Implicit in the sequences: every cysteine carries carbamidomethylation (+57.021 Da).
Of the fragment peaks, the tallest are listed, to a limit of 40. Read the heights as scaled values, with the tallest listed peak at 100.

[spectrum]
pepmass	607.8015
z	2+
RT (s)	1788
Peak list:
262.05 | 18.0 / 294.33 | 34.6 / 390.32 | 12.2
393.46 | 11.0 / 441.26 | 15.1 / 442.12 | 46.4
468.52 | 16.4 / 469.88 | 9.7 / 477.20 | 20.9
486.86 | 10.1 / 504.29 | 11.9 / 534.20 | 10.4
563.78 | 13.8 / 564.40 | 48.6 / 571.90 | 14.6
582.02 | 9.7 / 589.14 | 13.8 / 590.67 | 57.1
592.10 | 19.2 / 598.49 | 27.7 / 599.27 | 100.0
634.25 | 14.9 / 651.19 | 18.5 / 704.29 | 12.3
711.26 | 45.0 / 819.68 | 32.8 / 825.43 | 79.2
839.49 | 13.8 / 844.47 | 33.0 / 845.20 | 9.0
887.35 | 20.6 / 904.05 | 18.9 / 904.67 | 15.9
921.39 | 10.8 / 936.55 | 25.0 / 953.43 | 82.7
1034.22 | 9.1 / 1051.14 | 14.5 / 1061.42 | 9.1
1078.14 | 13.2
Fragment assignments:
294.33	y2
564.40	y5
711.26	y6
825.43	y7
953.43	y8
477.20	y8²⁺
534.20	y9²⁺
262.05	b2
390.32	b3
504.29	b4
651.19	b5
921.39	b8
634.25	b5-NH3
Candidates, best first: {"FNQNFGNVFK": 0.99}
Error: +0.4 ppm | Explained intensity: 41% | Bonds covered: 6 of 9 | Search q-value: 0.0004 | Organism: Acetobacterium wieringae | Order not fixed by the main ion series: G6-V8, F9-K10

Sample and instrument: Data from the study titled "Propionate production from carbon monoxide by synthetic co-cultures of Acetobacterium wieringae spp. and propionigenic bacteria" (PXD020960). Species in the dataset: Acetobacterium wieringae and Anaerotignum neopropionicum DSM 3847. The sample: strain: Acetobacterium wieringae strain JM + Anaerotignum neopropionicum DSM 3847; material: cell pellet; treatment: carbon monoxide with 20 mM acetate; medium: basal medium with 1 mM formate, 0.1 g/L yeast extract, 20 mM acetate, CO/N2/CO2 (50:30:20) headspace; time: day 4; extract: SDS lysate, in-gel trypsin digest; fraction: gel slice 2. The protease used was trypsin. MS/MS on LTQ Orbitrap, fragmentation by CID. Fragments were measured at unit resolution, so match them within 0.5 m/z.